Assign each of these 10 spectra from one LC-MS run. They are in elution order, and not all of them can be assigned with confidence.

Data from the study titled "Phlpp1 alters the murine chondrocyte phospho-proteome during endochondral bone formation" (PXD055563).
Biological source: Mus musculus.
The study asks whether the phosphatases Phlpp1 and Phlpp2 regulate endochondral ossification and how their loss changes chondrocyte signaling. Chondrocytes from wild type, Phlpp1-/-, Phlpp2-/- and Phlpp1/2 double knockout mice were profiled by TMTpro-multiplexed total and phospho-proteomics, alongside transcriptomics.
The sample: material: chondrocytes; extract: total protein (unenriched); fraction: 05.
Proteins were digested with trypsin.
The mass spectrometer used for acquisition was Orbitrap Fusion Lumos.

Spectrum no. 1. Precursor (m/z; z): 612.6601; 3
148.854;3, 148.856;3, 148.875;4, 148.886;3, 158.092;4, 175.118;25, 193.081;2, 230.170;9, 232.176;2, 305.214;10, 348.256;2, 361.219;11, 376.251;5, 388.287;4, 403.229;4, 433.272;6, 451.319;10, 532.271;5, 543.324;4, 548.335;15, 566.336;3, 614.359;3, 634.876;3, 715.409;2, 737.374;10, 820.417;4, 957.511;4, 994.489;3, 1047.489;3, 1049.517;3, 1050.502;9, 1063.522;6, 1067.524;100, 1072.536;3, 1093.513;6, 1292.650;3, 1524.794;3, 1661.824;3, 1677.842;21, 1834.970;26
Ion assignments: 175.118 y1; 543.324 y5; 614.359 y6; 715.409 y7; 957.511 y10; 1072.536 y11; 737.374 y15^2; 1292.650 b11; 158.092 y1-17; 1834.970 precursor; 305.214 tag ion
Potential peptides:
- [+304.2071]-GGTSRDGGQTAPASIR with an M+1 precursor (very likely, 90%)

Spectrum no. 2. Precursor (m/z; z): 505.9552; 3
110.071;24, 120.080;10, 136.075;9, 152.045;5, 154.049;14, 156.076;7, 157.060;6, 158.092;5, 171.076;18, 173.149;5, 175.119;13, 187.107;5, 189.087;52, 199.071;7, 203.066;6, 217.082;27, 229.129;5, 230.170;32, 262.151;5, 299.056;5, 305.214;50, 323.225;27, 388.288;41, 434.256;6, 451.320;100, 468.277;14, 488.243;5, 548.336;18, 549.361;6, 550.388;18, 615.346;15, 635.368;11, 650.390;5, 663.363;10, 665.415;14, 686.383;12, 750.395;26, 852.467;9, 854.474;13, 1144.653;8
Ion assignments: 451.320 y1; 550.388 y2; 665.415 y3; 549.361 y4^2; 650.390 y6^2; 217.082 b2; 199.071 b2-18; 189.087 a2; 635.368 int SDK[+304.2071]; 663.363 int DK[+304.2071]D; 750.395 int SDK[+304.2071]D; 305.214 tag ion
Potential peptides:
- SESDK[+304.2071]DVK[+304.2071] (near certain, 99%)

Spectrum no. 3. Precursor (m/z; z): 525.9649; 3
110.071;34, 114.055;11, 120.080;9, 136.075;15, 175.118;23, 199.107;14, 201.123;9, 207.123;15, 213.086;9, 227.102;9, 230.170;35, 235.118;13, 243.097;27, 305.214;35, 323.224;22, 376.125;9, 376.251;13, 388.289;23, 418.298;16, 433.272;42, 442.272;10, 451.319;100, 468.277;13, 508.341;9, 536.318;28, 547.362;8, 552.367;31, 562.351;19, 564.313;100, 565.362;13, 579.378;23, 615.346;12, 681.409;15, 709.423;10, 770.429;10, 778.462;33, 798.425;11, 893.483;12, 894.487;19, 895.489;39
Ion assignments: 451.319 y1; 552.367 y2; 681.409 y3; 778.462 y4; 376.251 b1; 433.272 b2; 564.313 b3; 798.425 b5; 536.318 a3; 770.429 a5; 199.107 int PE-28; 207.123 int PH-28; 227.102 int PE; 235.118 int PH; 110.071 immonium H; 305.214 tag ion
Potential peptides:
- [+304.2071]-AGMPHPETK[+304.2071] (near certain, 99%)

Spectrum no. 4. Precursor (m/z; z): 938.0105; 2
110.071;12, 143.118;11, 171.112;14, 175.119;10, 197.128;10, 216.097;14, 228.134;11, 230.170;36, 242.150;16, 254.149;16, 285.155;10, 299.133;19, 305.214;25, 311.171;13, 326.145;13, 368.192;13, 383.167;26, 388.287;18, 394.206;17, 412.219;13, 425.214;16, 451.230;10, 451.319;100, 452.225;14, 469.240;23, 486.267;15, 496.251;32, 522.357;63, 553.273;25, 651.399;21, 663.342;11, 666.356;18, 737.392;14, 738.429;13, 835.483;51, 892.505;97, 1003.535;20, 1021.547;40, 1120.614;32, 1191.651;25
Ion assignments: 451.319 y1; 522.357 y2; 651.399 y3; 738.429 y4; 835.483 y5; 892.505 y6; 1021.547 y7; 1120.614 y8; 1191.651 y9; 1003.535 y7-18; 326.145 b5-18; 383.167 b6-18; 496.251 b7-18; 553.273 b8-18; 666.356 b9-18; 737.392 b10-18; 143.118 int GL-28; 171.112 int GL; 216.097 int GTG; 228.134 int GGL; 242.150 int GLA; 285.155 int GGLG; 305.214 tag ion
Potential peptides:
- GAGTGGLGLAVEGPSEAK[+304.2071] (near certain, 99%)

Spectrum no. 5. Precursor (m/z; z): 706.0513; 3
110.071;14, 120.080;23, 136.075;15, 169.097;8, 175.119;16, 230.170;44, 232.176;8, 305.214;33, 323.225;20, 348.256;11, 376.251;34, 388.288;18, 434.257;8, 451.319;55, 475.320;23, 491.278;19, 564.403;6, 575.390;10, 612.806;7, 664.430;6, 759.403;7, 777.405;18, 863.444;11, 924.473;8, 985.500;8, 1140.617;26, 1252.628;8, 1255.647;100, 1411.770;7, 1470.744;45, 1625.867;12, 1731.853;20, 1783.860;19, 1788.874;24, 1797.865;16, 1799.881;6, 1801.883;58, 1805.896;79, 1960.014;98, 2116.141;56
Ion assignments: 451.319 y1; 664.430 y4; 1140.617 y8; 1411.770 y11; 1625.867 y13; 376.251 b1; 491.278 b2; 863.444 b6; 348.256 a1; 2116.141 precursor; 305.214 tag ion
Potential peptides:
- [+304.2071]-ADVDASLPEVEGGVK[+304.2071], carrying a sodium ion in place of a proton (+21.982 Da) at an undetermined site (very likely, 90%)

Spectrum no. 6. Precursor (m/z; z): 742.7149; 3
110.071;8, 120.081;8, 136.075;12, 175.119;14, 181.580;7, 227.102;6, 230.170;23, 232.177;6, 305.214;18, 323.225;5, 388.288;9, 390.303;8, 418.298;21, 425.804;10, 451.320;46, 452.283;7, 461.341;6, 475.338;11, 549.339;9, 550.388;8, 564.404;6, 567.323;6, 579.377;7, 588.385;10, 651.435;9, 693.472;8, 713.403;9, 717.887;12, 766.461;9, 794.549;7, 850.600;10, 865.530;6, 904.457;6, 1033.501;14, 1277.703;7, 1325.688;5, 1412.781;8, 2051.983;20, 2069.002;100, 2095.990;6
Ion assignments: no assignments
Potential peptides: not identified

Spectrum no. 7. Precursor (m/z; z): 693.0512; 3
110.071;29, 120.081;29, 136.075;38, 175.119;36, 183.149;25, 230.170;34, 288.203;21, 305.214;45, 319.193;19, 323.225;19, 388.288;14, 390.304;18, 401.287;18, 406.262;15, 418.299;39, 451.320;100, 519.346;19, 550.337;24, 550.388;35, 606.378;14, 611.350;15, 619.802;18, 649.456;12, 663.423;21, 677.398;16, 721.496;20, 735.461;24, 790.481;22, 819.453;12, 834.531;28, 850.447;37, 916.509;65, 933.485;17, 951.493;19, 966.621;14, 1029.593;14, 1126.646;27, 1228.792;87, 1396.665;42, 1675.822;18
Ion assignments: 175.119 y1; 288.203 y2; 401.287 y3; 916.509 y8; 1029.593 y9; 1126.646 y10; 406.262 b1; 519.346 b2; 606.378 b3; 850.447 b5; 951.493 b6; 933.485 b6-18; 305.214 tag ion
Potential peptides:
- [+304.2071]-TISEDTPIGTEIDLIR (near certain, 99%)

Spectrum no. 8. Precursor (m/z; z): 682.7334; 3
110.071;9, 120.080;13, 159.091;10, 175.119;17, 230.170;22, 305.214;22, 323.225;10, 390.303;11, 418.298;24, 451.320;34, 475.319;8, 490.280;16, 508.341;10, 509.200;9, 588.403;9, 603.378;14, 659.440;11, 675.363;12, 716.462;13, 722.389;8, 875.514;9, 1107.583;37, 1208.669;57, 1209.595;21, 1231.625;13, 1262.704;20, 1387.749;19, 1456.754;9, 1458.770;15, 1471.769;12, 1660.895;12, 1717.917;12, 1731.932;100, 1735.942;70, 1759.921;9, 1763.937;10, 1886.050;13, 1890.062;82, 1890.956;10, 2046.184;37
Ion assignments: 451.320 y1; 508.341 y2; 1387.749 y9; 418.298 b1; 475.319 b2; 588.403 b3; 659.440 b4; 1262.704 b9; 390.303 a1; 2046.184 precursor; 305.214 tag ion
Potential peptides:
- [+304.2071]-LGLAPQIQDLYGK[+304.2071] with a sodium ion in place of a proton (+21.982 Da); the site is not settled (very likely, 90%)

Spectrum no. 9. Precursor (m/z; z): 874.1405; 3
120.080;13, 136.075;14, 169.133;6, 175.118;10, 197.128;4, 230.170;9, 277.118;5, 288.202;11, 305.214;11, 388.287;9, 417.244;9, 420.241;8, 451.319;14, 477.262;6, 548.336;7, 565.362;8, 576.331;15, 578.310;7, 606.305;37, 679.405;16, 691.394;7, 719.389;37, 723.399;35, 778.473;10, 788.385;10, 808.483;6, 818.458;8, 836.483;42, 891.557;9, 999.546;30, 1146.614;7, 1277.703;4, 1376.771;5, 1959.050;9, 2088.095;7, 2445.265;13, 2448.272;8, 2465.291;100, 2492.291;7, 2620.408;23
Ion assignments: no assignments
Potential peptides: unassigned

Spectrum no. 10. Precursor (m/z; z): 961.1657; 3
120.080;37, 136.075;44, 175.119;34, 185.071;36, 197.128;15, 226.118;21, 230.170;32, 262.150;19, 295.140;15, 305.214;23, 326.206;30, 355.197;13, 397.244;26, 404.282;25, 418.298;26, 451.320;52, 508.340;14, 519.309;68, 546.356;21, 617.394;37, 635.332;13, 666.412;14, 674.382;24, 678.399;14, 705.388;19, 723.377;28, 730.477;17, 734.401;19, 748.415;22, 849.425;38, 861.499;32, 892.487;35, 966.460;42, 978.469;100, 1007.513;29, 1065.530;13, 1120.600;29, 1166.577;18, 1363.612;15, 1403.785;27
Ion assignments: 175.119 y1; 262.150 y2; 674.382 y6; 892.487 y8; 1007.513 y9; 1120.600 y10; 1403.785 y13; 635.332 b3; 734.401 b4; 849.425 b5; 978.469 b6; 1363.612 b9; 120.080 immonium F; 305.214 tag ion
Potential peptides:
- [+304.2071]-ENSVDEPQC[+57.0215]LGLLLDAFGLLESR with an M+2 precursor (near certain, 99%)